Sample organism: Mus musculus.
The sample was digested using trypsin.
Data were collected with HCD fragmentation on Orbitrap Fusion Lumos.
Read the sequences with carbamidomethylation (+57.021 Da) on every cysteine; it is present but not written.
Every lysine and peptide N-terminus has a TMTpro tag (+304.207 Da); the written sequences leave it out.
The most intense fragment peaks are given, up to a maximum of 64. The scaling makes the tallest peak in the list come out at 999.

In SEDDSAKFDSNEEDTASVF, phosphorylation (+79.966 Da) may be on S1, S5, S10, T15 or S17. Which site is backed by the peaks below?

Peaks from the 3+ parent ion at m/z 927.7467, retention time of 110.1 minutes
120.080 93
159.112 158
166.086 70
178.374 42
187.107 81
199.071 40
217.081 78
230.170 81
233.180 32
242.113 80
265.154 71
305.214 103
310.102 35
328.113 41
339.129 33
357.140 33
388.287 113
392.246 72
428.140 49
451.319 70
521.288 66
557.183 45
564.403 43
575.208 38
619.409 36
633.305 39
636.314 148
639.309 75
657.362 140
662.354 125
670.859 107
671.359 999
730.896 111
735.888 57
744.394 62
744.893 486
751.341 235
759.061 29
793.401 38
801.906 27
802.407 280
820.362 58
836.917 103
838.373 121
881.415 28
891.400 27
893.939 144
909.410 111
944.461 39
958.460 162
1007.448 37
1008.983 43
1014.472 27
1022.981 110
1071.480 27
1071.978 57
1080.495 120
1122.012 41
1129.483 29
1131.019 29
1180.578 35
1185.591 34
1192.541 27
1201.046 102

b7++ at 671.359, b8++ at 744.893 and b9++ at 802.407: consistent with S10, not with S5. A modification at S10 accounts for b13++ at 1071.978 and b14++ at 1129.483, whereas one at T15 does not. Looking at b13++ at 1071.978 and b14++ at 1129.483, the match is with S10, not with S17. Modified at S10: SEDDSAKFDS(+79.97)NEEDTASVF.

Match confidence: 98%
Fragment annotation:
immonium F: 120.080
SV-CO internal: 159.112
y1: 166.086
SV internal: 187.107
DT-H2O internal: 199.071
DT internal: 217.081
y2: 265.154
cleaved tag: 305.214
b1: 392.246
b2: 521.288
b3: 636.314
b7-H2O++: 662.354
b7++: 671.359
b8-H2O++: 735.888
b8++: 744.893
b4: 751.341
b9-H2O++: 793.401
b9++: 802.407
b5-H2O: 820.362
b10-H3PO4++: 836.917
b5: 838.373
a6: 881.415
b6-H2O: 891.400
b11-H3PO4++: 893.939
b6: 909.410
b12-H3PO4++: 958.460
b12++: 1007.448
b13-H3PO4++: 1022.981
b13++: 1071.978
b14-H3PO4++: 1080.495
b14++: 1129.483
b15-H3PO4++: 1131.019